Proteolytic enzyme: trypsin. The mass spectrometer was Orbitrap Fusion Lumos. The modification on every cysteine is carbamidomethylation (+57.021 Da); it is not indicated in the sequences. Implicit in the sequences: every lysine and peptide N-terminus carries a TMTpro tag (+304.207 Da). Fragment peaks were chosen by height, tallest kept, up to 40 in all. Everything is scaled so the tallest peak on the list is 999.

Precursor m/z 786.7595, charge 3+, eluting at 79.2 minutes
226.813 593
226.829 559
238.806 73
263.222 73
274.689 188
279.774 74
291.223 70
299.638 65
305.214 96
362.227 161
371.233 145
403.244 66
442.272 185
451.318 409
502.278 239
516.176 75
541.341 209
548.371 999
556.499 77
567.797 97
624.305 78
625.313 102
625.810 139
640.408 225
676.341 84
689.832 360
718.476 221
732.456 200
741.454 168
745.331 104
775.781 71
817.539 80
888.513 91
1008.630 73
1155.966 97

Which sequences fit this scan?
  HVVTFN(deam)MDEYVGLPK, 98%

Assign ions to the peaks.
- 548.371: y(2)
- 451.318: y(1)
- 689.832: b(9)^2
- 502.278: b(6)^2
- 640.408: b(3)
- 718.476: y(4)
- 541.341: b(2)
- 274.689: y(2)^2
- 442.272: b(1)
- 741.454: b(4)
- 362.227: b(4)-18^2
- 371.233: b(4)^2
- 625.810: b(8)^2 isotope
- 625.313: b(8)^2
- 567.797: b(7)^2
- 305.214: tag ion
- 888.513: b(5)
- 817.539: y(5)

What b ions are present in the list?
b1, b2, b3, b4, b5, b6, b7, b8 and b9.